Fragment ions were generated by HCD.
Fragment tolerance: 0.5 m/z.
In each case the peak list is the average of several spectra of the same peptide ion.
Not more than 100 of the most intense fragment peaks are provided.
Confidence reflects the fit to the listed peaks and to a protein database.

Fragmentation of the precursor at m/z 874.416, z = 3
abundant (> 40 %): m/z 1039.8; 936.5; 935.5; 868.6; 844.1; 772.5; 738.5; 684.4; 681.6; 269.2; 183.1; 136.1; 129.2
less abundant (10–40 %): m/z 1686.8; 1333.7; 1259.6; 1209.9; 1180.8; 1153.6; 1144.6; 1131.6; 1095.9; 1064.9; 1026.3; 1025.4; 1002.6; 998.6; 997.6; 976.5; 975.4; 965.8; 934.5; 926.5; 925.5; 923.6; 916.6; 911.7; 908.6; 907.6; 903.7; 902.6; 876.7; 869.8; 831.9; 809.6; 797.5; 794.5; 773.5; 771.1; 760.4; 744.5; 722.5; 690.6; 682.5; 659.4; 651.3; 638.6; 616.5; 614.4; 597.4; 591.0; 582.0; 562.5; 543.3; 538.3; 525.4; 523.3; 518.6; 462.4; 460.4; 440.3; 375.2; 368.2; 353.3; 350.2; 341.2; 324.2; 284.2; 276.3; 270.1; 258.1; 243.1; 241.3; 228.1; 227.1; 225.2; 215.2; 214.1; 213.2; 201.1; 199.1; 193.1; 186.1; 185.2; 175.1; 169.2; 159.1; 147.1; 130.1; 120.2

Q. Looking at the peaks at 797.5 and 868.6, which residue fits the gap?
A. The two peaks differ by 71.1; this matches alanine (A), residue mass 71.0.

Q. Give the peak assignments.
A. y1+ +K (147.1) | y2+ +E (276.3) | y4+ +AI (460.4) | y5+ +H (597.4) | y6+ +S (684.4) | y7+ +L (797.5) | y8+ +A (868.6) | y9+ +E (997.6) | y10+ +F (1144.6) | y11+ +D (1259.6) | y16+ (1686.8) | y16++ (844.1) | y17++ +Y (925.5) | b2+ +HM (269.2) | b3+ +V (368.2) | b6+ +FSG (659.4) | b7+ +L (772.5) | b8+ +Y (935.5) | b12++ (638.6) | y1-H2O+ (129.2) | y17-H2O++ (916.6) | b3-H2O+ (350.2) | a2+ (241.3) | imm F (120.2) | imm Y (136.1) | b7+ isotope (773.5) | b8+ isotope (936.5)

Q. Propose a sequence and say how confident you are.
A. HMVFSGLYPADGSDFEALSHAIEK (very strong, 99%)

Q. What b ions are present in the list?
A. b2, b3, b6, b7, b8 and b12.

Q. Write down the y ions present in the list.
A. y1, y2, y4, y5, y6, y7, y8, y9, y10, y11, y16 and y17.

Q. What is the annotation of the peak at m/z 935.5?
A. For m/z 935.5, the assignment is b8+: the first 8 residues (HMVFSGLY), charge 1+.